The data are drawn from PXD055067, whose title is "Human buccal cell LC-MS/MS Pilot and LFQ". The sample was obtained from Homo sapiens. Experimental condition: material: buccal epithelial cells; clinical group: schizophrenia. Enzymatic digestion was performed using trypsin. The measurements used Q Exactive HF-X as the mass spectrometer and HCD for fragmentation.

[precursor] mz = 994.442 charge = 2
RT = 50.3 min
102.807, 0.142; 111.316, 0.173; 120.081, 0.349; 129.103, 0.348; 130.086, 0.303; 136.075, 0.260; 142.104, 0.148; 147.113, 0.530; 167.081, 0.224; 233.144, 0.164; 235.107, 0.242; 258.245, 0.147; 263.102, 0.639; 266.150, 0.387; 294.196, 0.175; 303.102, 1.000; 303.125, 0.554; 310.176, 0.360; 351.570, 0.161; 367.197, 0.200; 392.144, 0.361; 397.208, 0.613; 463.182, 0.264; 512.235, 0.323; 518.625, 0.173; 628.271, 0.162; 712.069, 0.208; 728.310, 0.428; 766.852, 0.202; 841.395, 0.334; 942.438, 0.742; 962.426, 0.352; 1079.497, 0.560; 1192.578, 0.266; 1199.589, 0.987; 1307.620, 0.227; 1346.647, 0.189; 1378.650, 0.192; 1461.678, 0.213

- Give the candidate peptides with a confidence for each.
  FDEAM[+15.9949]ADLHTLSEDSYK
Conf.: 90%

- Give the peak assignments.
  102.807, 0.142 n/a; 111.316, 0.173 n/a; 120.081, 0.349 immonium F; 129.103, 0.348 y1-H2O; 130.086, 0.303 y1-NH3; 136.075, 0.260 immonium Y; 142.104, 0.148 n/a; 147.113, 0.530 y1; 167.081, 0.224 n/a; 233.144, 0.164 n/a; 235.107, 0.242 a2; 258.245, 0.147 n/a; 263.102, 0.639 b2; 266.150, 0.387 n/a; 294.196, 0.175 n/a; 303.102, 1.000 n/a; 303.125, 0.554 n/a; 310.176, 0.360 y2; 351.570, 0.161 n/a; 367.197, 0.200 n/a; 392.144, 0.361 b3; 397.208, 0.613 y3; 463.182, 0.264 b4; 512.235, 0.323 y4; 518.625, 0.173 n/a; 628.271, 0.162 n/a; 712.069, 0.208 n/a; 728.310, 0.428 y6; 766.852, 0.202 n/a; 841.395, 0.334 y7; 942.438, 0.742 y8; 962.426, 0.352 n/a; 1079.497, 0.560 y9; 1192.578, 0.266 y10; 1199.589, 0.987 n/a; 1307.620, 0.227 y11; 1346.647, 0.189 n/a; 1378.650, 0.192 y12; 1461.678, 0.213 y13-CH4SO

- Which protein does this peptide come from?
  14-3-3 protein sigma (SFN, P31947), residues 198 to 214.

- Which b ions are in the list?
  b2, b3 and b4.

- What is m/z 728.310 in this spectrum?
  m/z 728.310 is assigned as y6, that is, the last 6 residues (SEDSYK), charge 1+.

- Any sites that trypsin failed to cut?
  No, none.